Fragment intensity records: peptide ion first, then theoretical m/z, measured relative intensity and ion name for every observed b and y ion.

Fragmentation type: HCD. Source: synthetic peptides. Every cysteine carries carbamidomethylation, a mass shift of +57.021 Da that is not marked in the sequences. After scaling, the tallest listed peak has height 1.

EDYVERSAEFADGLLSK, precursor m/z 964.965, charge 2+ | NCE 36
147.113, 0.370 y1 | 234.145, 1.000 y2
245.077, 0.180 b2 | 347.229, 0.360 y3
408.140, 0.160 b3 | 460.313, 0.030 y4
517.334, 0.280 y5 | 540.236, 0.020 b9²⁺
613.770, 0.020 b10²⁺ | 632.361, 0.070 y6
703.398, 0.020 y7 | 792.352, 0.120 b6
842.931, 0.050 y15²⁺ | 850.467, 0.020 y8
950.421, 0.100 b8 | 1079.464, 0.410 b9
1226.532, 0.160 b10 | 1297.570, 0.070 b11
1412.596, 0.330 b12 | 1469.618, 0.320 b13
1582.702, 0.110 b14

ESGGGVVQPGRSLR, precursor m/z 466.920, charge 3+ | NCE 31
175.119, 0.070 y1 | 217.082, 0.030 b2
288.203, 0.010 y2 | 343.209, 0.210 y6²⁺
407.238, 0.230 y7²⁺ | 456.772, 1.000 y8²⁺
506.307, 0.230 y9²⁺ | 534.817, 0.420 y10²⁺
563.328, 0.280 y11²⁺ | 591.839, 0.560 y12²⁺
635.355, 0.150 y13²⁺ | 685.410, 0.030 y6

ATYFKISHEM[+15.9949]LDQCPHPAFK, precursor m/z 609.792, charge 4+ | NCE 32
147.113, 0.350 y1 | 173.092, 0.375 b2
286.143, 0.025 y7³⁺ | 294.181, 0.225 y2
336.155, 0.050 b3 | 348.695, 0.150 y6²⁺
365.218, 0.125 y3 | 428.710, 0.050 y7²⁺
462.271, 1.000 y4 | 492.740, 0.075 y8²⁺
550.253, 0.150 y9²⁺ | 571.589, 0.075 y14³⁺
599.330, 0.175 y5 | 606.795, 0.050 y10²⁺
609.284, 0.250 y15³⁺ | 612.790, 0.100 b10²⁺
651.982, 0.200 y16³⁺ | 696.383, 0.650 y6
701.005, 0.275 y17³⁺ | 714.996, 0.050 b18³⁺
726.845, 0.175 b12²⁺ | 755.359, 0.300 y18³⁺
813.364, 0.050 y13²⁺ | 856.413, 0.150 y7
977.469, 0.100 y16²⁺ | 984.472, 0.050 y8

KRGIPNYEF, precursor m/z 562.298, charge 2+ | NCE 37
166.086, 0.610 y1 | 276.684, 0.050 b5²⁺
285.203, 0.080 b2 | 295.129, 0.040 y2
333.706, 0.180 b6²⁺ | 342.225, 0.110 b3
415.238, 0.220 b7²⁺ | 455.309, 0.460 b4
479.759, 0.110 b8²⁺ | 552.362, 0.100 b5
666.405, 1.000 b6 | 669.288, 0.040 y5
829.468, 0.320 b7 | 958.510, 0.230 b8
995.495, 0.020 y8

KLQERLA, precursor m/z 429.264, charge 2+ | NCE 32
203.139, 0.010 y2 | 242.186, 0.040 b2
328.198, 0.030 b5²⁺ | 359.240, 0.090 y3
488.283, 0.140 y4 | 616.341, 0.890 y5
729.425, 1.000 y6

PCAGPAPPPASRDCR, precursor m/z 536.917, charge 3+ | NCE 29
175.119, 0.010 y1 | 258.091, 0.320 b2
329.128, 0.140 b3 | 335.150, 0.250 y2
386.149, 0.100 b4 | 479.730, 0.030 y8²⁺
528.256, 0.780 y9²⁺ | 554.239, 0.070 b6
563.775, 0.040 y10²⁺ | 612.301, 0.500 y11²⁺
637.801, 0.080 b13²⁺ | 640.812, 0.670 y12²⁺
676.330, 1.000 y13²⁺ | 748.345, 0.070 b8
756.346, 0.370 y14²⁺ | 861.400, 0.010 y7
958.452, 0.010 y8 | 1055.505, 0.010 y9

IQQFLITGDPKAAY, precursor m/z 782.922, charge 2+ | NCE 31
182.081, 0.070 y1 | 242.150, 0.540 b2
253.118, 0.030 y2 | 324.155, 0.010 y3
370.208, 0.390 b3 | 452.250, 0.040 y4
517.277, 0.210 b4 | 549.303, 1.000 y5
630.361, 0.130 b5 | 664.330, 0.030 y6
721.352, 0.090 y7 | 743.445, 0.030 b6
822.399, 0.230 y8 | 935.483, 0.170 y9
1048.567, 0.120 y10 | 1195.636, 0.090 y11
1323.694, 0.070 y12

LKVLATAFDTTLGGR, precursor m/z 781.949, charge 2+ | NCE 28
242.186, 0.630 b2 | 289.162, 0.100 y3
341.255, 0.520 b3 | 402.246, 0.050 y4
454.339, 0.210 b4 | 503.294, 0.050 y5
525.376, 0.260 b5 | 604.341, 0.260 y6
626.424, 0.140 b6 | 697.461, 0.180 b7
719.368, 0.210 y7 | 725.407, 0.210 y14²⁺
844.529, 0.070 b8 | 866.437, 0.560 y8
937.474, 0.540 y9 | 959.556, 0.060 b9
1038.521, 1.000 y10 | 1060.604, 0.020 b10
1109.559, 0.940 y11 | 1222.643, 0.840 y12
1274.735, 0.020 b12 | 1321.711, 0.670 y13

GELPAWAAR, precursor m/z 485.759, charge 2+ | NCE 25
175.119, 0.010 y1 | 187.071, 0.290 b2
246.156, 0.010 y2 | 300.155, 0.120 b3
317.193, 0.040 y3 | 336.185, 1.000 y6²⁺
392.727, 0.230 y7²⁺ | 503.272, 0.110 y4
574.310, 0.100 y5 | 654.325, 0.010 b6
671.362, 0.930 y6 | 784.446, 0.060 y7

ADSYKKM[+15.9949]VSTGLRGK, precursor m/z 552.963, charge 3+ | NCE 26
187.071, 0.333 b2 | 631.389, 0.667 y6
718.421, 0.333 y7 | 735.909, 1.000 y13²⁺

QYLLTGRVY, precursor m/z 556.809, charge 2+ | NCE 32
182.081, 0.580 y1 | 281.150, 0.030 y2
292.129, 0.220 b2 | 354.706, 0.030 y6²⁺
405.213, 0.200 b3 | 416.737, 0.020 b7²⁺
437.251, 0.020 y3 | 466.272, 0.060 b8²⁺
494.272, 0.390 y4 | 595.320, 1.000 y5
708.404, 0.730 y6 | 821.488, 0.640 y7
832.468, 0.040 b7 | 984.551, 0.070 y8

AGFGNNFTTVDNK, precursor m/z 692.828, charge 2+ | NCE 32
129.066, 0.070 b2 | 147.113, 0.210 y1
261.156, 0.970 y2 | 276.134, 0.120 b3
333.156, 0.090 b4 | 376.183, 0.910 y3
447.199, 0.080 b5 | 475.251, 0.420 y4
561.242, 0.080 b6 | 576.299, 0.620 y5
628.799, 0.060 y11²⁺ | 677.346, 1.000 y6
708.310, 0.040 b7 | 824.415, 0.600 y7
910.405, 0.020 b9 | 938.458, 0.430 y8
1052.501, 0.220 y9 | 1109.522, 0.640 y10
1256.591, 0.030 y11

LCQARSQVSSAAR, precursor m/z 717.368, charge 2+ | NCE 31
175.119, 1.000 y1 | 274.122, 0.450 b2
404.225, 0.090 y4 | 472.243, 0.140 b8²⁺
473.218, 0.100 b4 | 491.257, 0.320 y5
516.781, 0.150 y10²⁺ | 559.275, 0.160 b10²⁺
580.810, 0.170 y11²⁺ | 590.326, 0.180 y6
629.319, 0.280 b5 | 805.416, 0.710 y8
844.409, 0.120 b7 | 943.478, 0.390 b8
1030.510, 0.190 b9 | 1117.542, 0.110 b10
1188.579, 0.310 b11 | 1259.616, 0.720 b12

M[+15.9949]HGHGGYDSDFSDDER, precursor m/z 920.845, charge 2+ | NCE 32
175.119, 0.230 y1 | 285.102, 0.420 b2
304.162, 1.000 y2 | 342.123, 0.200 b3
419.188, 0.260 y3 | 479.182, 0.170 b4
536.203, 0.100 b5 | 621.247, 0.080 y5
750.287, 0.300 y13²⁺ | 768.316, 0.470 y6
778.798, 0.290 y14²⁺ | 847.327, 0.410 y15²⁺
871.315, 0.470 b8 | 970.375, 0.420 y8
1073.374, 0.060 b10 | 1085.402, 0.170 y9
1248.465, 0.130 y10 | 1305.487, 0.140 y11
1362.508, 0.730 y12 | 1499.567, 0.270 y13
1537.528, 0.080 b14 | 1556.588, 0.380 y14